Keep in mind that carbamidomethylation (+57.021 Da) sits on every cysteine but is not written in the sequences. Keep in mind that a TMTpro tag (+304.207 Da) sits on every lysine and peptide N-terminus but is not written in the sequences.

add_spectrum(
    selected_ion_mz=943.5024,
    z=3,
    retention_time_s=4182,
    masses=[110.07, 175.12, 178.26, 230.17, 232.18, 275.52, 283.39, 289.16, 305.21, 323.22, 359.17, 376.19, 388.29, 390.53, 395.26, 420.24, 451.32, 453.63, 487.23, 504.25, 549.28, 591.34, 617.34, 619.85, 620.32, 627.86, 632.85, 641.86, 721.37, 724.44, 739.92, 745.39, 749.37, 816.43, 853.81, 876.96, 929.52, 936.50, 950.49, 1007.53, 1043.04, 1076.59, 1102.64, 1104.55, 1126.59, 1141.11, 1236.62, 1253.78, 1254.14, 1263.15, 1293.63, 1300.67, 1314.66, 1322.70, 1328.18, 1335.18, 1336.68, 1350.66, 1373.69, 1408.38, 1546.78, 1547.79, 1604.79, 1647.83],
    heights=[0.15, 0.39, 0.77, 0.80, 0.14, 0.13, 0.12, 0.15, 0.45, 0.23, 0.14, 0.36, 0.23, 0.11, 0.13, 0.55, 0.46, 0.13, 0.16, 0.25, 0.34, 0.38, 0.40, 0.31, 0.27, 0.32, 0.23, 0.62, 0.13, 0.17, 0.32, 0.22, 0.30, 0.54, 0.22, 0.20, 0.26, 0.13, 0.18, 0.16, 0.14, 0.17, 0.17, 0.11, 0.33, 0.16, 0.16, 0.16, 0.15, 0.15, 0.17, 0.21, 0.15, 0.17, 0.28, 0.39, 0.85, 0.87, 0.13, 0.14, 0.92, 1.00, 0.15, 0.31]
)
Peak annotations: 175.12 y1 +R, 289.16 y3 +GG, 376.19 y4 +S, 504.25 y5 +Q, 617.34 y6 +L, 745.39 y7 +Q, 816.43 y8 +A, 929.52 y9 +L, 1076.59 y10 +F, 1236.62 y11 +C, 1293.63 y12 +G, 1350.66 y13 +G, 1546.78 y15 +PV, 1647.83 y16 +T, 420.24 b1 +D, 549.28 b2 +E, 620.32 b3 +A, 749.37 b4 +E, 591.34 b5++ +K, 641.86 b6++ +T, 739.92 b8++ +PV, 876.96 b11++ +GGC, 950.49 b12++ +F, 359.17 y4-NH3, 487.23 y5-NH3, 632.85 b6-H2O++, 721.37 a4, 305.21 cleaved tag, 1547.79 y15 isotope
Leading candidate: DEAEKTPVGGCFLAQLQSGGR, 99%
Theoretical neutral mass: 2827.4784 Da
Explained intensity: 55%
Bonds covered: 18 of 20
Residues whose order the peaks leave open: P7-V8

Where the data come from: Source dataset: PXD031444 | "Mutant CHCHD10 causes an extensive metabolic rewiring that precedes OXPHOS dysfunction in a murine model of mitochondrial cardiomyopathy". Sampled organism(s): Mus musculus. Digestion was done with trypsin. The mass spectrometer used was Orbitrap Fusion Lumos, with HCD as the fragmentation method.